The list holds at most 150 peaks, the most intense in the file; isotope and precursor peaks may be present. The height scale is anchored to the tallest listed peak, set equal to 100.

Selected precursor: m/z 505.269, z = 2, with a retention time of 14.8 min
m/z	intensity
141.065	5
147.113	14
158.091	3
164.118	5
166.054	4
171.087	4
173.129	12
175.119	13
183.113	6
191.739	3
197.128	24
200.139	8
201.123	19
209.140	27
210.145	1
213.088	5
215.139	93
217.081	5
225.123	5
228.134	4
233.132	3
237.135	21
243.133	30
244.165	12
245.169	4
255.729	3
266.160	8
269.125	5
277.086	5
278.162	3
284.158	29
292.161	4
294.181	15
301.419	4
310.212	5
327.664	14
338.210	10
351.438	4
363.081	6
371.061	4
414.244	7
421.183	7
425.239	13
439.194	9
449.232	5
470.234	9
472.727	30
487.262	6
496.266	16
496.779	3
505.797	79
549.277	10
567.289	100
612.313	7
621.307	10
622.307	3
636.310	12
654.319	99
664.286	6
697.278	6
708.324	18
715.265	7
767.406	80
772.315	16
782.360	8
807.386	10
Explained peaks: y5 at 567.289 | y6 at 654.319 | a2 at 215.139 | y7 at 767.406 | b2 at 243.133 | internal IS at 201.123 | precursor-H2O++ at 496.266 | y6++ at 327.664 | y1 at 147.113 | b4-H2O at 425.239 | y6-H2O at 636.310 | internal IS-CO at 173.129 | y5-H2O at 549.277 | b3-H2O at 338.210 | y4 at 470.234 | y2-H2O at 266.160 | internal PGEH at 421.183 | internal IS-H2O at 183.113 | b2-H2O at 225.123
Plausible peptides: {"EIISPGEHK": "99%"}
Elemental formula: C44H72N12O15
Explained intensity: 54%
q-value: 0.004
Precursor neutral mass: 1008.523 Da
Stretches of unproven order: E1-I2, G6-H8

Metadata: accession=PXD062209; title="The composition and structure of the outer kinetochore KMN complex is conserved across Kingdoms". Source organism: Arabidopsis thaliana. Conditions of this sample: material: cell suspension culture; extract: GSrhino affinity purification, on-bead digest. Protease: trypsin. Run on Q Exactive.